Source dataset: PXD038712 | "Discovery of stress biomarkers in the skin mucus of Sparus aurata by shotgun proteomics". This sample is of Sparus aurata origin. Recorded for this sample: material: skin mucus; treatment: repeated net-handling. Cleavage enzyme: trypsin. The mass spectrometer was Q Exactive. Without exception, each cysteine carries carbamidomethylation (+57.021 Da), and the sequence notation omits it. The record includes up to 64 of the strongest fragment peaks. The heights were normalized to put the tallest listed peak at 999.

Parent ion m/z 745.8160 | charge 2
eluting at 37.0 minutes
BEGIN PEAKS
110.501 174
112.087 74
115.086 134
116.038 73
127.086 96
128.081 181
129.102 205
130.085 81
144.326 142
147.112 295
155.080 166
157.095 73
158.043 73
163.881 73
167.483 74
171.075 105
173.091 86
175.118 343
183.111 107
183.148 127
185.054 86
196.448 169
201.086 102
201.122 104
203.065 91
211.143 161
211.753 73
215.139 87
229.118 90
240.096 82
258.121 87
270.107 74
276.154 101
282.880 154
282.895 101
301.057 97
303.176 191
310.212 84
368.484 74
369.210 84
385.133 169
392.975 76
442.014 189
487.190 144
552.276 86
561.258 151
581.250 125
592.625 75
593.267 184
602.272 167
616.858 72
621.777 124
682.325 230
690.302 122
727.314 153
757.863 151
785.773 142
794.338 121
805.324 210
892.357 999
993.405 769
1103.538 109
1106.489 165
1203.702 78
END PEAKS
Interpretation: DDGPLTSDEEEQR (99%)
Chemical formula: C58H91N17O29; Calculated mass: 1489.6169 Da; Precursor mass error: +0.4 ppm; Intensity explained: 42%; Bonds covered: 9 of 12; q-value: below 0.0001; Protein: Eukaryotic translation initiation factor 4 gamma 2 (EIF4G2, A0A671XJ53); Species: Sparus aurata; Observed mass: 1489.617 Da; Order taken from the database: D1-G3
Assignments:
mz,ion
175.12,y1+
303.18,y2+
561.26,y4+
690.30,y5+
805.32,y6+
892.36,y7+
993.41,y8+
1106.49,y9+
602.27,y10++
385.13,b4+
593.27,y10-H2O++
621.78,y11-H2O++
581.25,b6-H2O+
203.07,a2+
270.11,internal DGP
369.21,internal GPLT
112.09,imm R-NH3